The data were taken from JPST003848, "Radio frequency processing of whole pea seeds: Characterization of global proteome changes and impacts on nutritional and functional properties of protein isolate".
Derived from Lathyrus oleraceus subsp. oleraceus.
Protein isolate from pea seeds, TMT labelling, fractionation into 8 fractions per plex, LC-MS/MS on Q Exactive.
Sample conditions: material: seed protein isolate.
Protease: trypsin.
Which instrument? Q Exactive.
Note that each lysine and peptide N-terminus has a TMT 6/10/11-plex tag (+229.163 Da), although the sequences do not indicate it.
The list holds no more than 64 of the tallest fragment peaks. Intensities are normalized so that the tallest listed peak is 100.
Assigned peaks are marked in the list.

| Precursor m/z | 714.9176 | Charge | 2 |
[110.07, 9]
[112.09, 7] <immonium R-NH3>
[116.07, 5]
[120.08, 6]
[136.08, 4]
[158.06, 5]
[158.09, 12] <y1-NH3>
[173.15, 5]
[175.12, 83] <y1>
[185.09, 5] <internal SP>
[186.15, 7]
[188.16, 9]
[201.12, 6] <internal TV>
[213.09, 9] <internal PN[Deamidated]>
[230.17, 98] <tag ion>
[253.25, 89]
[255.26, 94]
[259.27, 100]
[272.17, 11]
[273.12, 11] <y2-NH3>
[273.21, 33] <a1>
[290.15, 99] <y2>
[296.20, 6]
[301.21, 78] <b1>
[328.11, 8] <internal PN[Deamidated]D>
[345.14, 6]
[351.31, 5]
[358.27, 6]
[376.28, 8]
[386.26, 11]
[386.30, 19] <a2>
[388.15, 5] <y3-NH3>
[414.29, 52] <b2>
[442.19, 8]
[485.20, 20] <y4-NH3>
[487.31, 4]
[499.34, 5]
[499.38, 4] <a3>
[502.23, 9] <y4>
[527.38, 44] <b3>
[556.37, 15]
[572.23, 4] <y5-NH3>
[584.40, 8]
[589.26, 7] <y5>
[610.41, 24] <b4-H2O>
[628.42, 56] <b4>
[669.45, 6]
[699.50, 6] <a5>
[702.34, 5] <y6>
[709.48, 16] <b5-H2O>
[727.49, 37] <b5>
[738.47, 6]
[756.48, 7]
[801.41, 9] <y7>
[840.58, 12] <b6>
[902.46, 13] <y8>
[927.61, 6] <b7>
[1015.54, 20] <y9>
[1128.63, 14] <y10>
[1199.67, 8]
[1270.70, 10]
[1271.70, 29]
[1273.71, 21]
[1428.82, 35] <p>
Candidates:
  AILTVLSPN[Deamidated]DR [0.99]
Modified residues: deamidation on N9 | Chemical formula: C60[13C]4H110N15[15N]O20 | Theoretical neutral mass: 1427.8187 Da | Intensity explained: 63% | Neutral mass: 1427.821 Da